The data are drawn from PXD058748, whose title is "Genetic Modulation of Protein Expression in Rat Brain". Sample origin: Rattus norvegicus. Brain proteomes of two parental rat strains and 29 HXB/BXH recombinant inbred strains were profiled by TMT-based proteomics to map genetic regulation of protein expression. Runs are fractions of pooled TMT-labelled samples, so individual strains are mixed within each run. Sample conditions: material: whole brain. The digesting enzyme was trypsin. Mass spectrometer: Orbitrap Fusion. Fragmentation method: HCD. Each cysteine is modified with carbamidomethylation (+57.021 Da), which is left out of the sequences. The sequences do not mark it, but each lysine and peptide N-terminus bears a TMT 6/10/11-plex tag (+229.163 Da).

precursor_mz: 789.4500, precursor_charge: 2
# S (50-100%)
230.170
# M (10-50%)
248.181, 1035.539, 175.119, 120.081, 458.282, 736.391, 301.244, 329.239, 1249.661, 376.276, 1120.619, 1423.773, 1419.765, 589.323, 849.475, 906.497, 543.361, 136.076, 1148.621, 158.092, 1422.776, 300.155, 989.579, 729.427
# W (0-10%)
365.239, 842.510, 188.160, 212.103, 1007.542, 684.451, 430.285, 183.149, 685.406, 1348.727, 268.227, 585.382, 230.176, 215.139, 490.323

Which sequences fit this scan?
VEMFLGELLAAR
Probability: 0.99
Alternative assignments: none found

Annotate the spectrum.
120.081  immonium F
158.092  y(1)-NH3
175.119  y(1)
230.170  whole tag
300.155  int(LGE)
301.244  a(1)
329.239  b(1)
458.282  b(2)
543.361  y(5)
589.323  b(3)
729.427  y(7)
736.391  b(4)
842.510  y(8)
849.475  b(5)
906.497  b(6)
989.579  y(9)
1007.542  a(7)
1035.539  b(7)
1120.619  y(10)
1148.621  b(8)
1249.661  y(11)